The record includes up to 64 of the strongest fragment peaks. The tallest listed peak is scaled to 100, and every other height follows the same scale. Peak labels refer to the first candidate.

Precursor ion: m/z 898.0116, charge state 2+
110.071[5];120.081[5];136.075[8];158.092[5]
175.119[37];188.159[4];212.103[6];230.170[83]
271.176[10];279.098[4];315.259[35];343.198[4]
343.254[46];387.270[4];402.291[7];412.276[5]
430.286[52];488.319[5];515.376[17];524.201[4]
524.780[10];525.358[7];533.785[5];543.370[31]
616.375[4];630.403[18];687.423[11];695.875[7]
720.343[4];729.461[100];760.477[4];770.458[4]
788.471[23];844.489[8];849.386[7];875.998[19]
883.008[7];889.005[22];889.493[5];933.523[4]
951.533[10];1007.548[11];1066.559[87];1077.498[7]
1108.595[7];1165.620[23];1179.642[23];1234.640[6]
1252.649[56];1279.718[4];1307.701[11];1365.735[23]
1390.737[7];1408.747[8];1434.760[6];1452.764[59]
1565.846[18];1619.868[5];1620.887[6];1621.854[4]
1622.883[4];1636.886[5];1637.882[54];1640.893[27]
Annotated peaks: 175.119: y1 +R; 387.270: y3 +VL; 488.319: y4 +T; 616.375: y5 +Q; 729.461: y6 +L; 844.489: y7 +D; 1007.548: y8 +Y; 1108.595: y9 +T; 1165.620: y10 +G; 1252.649: y11 +S; 1365.735: y12 +I; 1452.764: y13 +S; 343.254: b1 +[+229.1629]-L; 430.286: b2 +S; 543.370: b3 +I; 630.403: b4 +S; 687.423: b5 +G; 788.471: b6 +T; 951.533: b7 +Y; 1066.559: b8 +D; 1179.642: b9 +L; 1307.701: b10 +Q; 1408.747: b11 +T; 1620.887: b13 +VL; 158.092: y1-NH3; 271.176: y2-NH3; 1234.640: y11-H2O; 1434.760: y13-H2O; 412.276: b2-H2O; 525.358: b3-H2O; 770.458: b6-H2O; 933.523: b7-H2O; 1390.737: b11-H2O; 315.259: a1; 402.291: a2; 515.376: a3; 760.477: a6; 889.005: parent-H2O^2+; 889.493: parent-NH3^2+; 279.098: int. YD; 343.198: int. LQT; 136.075: immonium Y; 230.170: whole tag
Sequences that fit:
  [+229.1629]-LSISGTYDLQTVLR: 0.99
Modifications: a TMT 6/10/11-plex tag on the N-terminus; Matched intensity: 81%; Cleavages seen: 12 of 13; Source protein: Serpin domain-containing protein (SERPINA4, A0ABI7Y024); Location: 382-395; Protein's organism: Felis catus

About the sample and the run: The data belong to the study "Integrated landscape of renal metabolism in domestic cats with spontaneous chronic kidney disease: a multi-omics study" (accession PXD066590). The sample derives from Felis catus. Conditions of this sample: material: kidney medulla. Proteins were proteolysed with trypsin. The experiment used Orbitrap Fusion Lumos as its mass spectrometer.